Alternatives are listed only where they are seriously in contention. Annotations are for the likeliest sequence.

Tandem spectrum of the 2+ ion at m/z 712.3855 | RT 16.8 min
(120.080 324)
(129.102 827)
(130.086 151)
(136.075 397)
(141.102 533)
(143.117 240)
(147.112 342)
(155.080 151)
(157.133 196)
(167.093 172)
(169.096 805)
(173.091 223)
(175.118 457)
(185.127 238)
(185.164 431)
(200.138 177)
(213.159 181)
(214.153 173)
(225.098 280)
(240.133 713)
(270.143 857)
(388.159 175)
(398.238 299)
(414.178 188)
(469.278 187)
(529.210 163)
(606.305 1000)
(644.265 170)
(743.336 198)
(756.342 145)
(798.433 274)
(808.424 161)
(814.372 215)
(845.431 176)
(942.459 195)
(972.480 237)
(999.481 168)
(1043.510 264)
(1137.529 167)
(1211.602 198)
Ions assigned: 155.08: y2-H2O, 173.09: y2, 185.16: a2, 213.16: b2, 240.13: internal-PAA, 270.14: y3, 398.24: y4, 414.18: internal-PAAC(+71.04), 469.28: y5, 606.31: y12(2+), 644.27: internal-PAAC(+71.04)TE, 798.43: y8, 972.48: y9, 1043.51: y10, 1211.60: y12
Best match: LVPAAC(+71.04)TEVAKPGP, fair
Measured neutral mass: 1422.756 Da

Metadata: The sample analysed here came from Arabidopsis thaliana. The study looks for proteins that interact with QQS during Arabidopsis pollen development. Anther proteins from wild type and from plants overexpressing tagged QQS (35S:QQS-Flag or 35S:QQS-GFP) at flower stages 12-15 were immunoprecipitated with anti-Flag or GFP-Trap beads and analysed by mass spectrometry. Conditions of this sample: material: anthers; time: flower stage 12-15; extract: immunoprecipitate. Proteins were cut into peptides with trypsin. Note that the data were acquired on LTQ with HCD fragmentation.